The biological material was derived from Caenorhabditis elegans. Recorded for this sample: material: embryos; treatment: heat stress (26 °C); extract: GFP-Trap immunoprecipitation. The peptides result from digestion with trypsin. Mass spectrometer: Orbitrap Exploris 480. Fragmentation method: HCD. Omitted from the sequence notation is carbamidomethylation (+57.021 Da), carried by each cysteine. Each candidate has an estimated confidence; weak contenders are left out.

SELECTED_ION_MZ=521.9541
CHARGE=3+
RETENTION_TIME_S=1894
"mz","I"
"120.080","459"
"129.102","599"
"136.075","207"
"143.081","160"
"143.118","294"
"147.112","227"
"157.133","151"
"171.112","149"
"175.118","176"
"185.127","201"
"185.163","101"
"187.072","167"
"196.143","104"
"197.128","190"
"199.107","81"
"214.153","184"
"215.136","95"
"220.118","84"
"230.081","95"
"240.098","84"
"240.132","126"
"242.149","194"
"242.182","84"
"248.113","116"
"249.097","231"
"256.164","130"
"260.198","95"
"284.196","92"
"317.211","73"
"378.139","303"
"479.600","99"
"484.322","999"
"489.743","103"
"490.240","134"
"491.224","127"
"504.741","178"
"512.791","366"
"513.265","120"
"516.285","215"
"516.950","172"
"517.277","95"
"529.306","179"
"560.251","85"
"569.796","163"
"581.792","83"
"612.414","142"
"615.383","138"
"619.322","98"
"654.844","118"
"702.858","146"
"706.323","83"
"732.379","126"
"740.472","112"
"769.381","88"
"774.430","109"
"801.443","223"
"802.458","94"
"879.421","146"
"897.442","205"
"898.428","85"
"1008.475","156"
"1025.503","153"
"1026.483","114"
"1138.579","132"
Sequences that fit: {"AAIAVLQQENEHLK": 0.99}
Mods: none | Calculated monoisotopic mass: 1562.8417 Da | Precursor mass error: -0.8 ppm | Explained intensity: 27% | Cleavages seen: 9 of 13 | Protein match: GRIP domain-containing protein (sql-1, D0Z5P0) | Residues: 925-938 | Species: Caenorhabditis elegans
Annotated peaks: 129.102 y1-H2O | 143.081 b2 | 147.112 y1 | 256.164 b3 | 260.198 y2 | 284.196 internal IAV | 504.741 y8-NH3 2+ | 516.285 parent-NH3 3+ | 569.796 y9 2+ | 619.322 y10 2+ | 654.844 y11 2+ | 769.381 y6 | 879.421 y7-H2O | 897.442 y7 | 1008.475 y8-NH3 | 1025.503 y8 | 1138.579 y9